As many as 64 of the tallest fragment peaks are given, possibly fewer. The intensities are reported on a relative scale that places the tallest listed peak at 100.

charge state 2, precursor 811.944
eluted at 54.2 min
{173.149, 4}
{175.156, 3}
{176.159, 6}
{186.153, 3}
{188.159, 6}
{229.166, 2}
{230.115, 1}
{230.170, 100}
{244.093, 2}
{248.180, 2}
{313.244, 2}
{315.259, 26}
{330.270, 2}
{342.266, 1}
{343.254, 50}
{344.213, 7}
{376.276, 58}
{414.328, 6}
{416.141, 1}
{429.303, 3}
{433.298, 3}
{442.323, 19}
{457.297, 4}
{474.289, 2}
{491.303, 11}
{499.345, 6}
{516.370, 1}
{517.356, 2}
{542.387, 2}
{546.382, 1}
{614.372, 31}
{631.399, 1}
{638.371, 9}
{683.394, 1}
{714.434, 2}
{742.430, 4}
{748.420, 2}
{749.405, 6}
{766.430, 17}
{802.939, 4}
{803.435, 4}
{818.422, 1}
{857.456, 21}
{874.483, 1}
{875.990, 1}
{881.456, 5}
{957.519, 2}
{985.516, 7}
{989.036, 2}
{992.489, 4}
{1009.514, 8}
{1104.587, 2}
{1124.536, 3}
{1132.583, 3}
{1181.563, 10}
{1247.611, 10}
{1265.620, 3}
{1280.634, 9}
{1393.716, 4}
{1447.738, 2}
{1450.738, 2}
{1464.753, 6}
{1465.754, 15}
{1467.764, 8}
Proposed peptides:
1) [TMT6plex]-LVGDQDQFDK[TMT6plex] (prob. 99%)
Formula: C66[13C]8H117N15[15N]2O23 | Calculated mass: 1621.8717 Da | Share of listed intensity explained: 81% | Bonds covered: 9 of 9 | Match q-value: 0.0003 | Protein: Aminopeptidase B (Rnpep, Q8VCT3) | Neutral mass: 1621.873 Da | Order taken from the database: none
Peak labels: whole tag 230.170; int. DQ 244.093; a1 315.259; b1 343.254; y1 376.276; a2 414.328; int. GDQD 416.141; b2 442.323; y2 491.303; b3 499.345; b4 614.372; y3 638.371; a5 714.434; b5 742.430; y4-H2O 748.420; y4-NH3 749.405; y4 766.430; p-H2O++ 802.939; p-NH3++ 803.435; b6 857.456; y5 881.456; a7 957.519; b7 985.516; y6-NH3 992.489; y6 1009.514; a8 1104.587; y7 1124.536; b8 1132.583; y8 1181.563; b9 1247.611; y9 1280.634

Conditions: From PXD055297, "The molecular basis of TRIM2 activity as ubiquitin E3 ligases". The study's record names Homo sapiens and Mus musculus. Sample conditions: method: TMT isobaric labelling, high pH reversed-phase fractionation, nanoLC-MS/MS DDA; fraction: fraction 10. Proteins were cut into peptides with trypsin. Fragmentation was carried out by HCD.